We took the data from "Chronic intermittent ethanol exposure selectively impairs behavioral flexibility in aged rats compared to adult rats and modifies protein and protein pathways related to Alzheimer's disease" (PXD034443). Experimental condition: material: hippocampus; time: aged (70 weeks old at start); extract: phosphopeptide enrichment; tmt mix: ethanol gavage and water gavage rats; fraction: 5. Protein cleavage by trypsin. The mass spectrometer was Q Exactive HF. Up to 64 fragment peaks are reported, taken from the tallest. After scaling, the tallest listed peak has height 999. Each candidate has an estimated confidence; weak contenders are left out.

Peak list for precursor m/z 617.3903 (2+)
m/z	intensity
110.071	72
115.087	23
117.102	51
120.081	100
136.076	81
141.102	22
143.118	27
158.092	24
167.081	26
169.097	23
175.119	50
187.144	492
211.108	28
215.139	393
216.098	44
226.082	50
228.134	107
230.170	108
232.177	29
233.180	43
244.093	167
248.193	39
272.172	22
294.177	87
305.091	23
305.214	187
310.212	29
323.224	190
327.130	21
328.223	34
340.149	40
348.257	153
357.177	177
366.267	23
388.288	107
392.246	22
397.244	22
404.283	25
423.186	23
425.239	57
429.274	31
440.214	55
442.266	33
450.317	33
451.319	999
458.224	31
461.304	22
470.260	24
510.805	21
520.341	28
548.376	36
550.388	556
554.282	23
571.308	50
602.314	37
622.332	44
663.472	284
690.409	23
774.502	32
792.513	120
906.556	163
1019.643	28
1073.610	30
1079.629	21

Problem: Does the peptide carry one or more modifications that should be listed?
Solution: Reportable modification: yes; a TMTpro tag on K8.

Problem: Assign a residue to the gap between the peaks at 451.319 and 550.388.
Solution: A gap of 99.069 fits valine (V), residue mass 99.068.

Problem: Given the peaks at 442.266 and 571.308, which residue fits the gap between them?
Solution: Peak-to-peak difference 129.042; matches glutamate (E), residue mass 129.043.

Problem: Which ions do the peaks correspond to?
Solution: 187.144 a2 | 215.139 b2 | 216.098 NE-CO internal | 226.082 NE-H2O internal | 228.134 IN internal | 244.093 NE internal | 305.214 cleaved tag | 310.212 b3-H2O | 328.223 b3 | 357.177 INE internal | 425.239 b4-NH3 | 442.266 b4 | 451.319 y1 | 470.260 LINE internal | 550.388 y2 | 554.282 b5-NH3 | 571.308 b5 | 663.472 y3 | 774.502 y4-H2O | 792.513 y4 | 906.556 y5 | 1019.643 y6

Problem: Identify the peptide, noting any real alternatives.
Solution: TLINELVK(+304.21)
Posterior probability: 0.99

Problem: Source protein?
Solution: Cytoplasmic dynein 1 heavy chain 1 (Dync1h1, P38650), residues 4448 to 4455.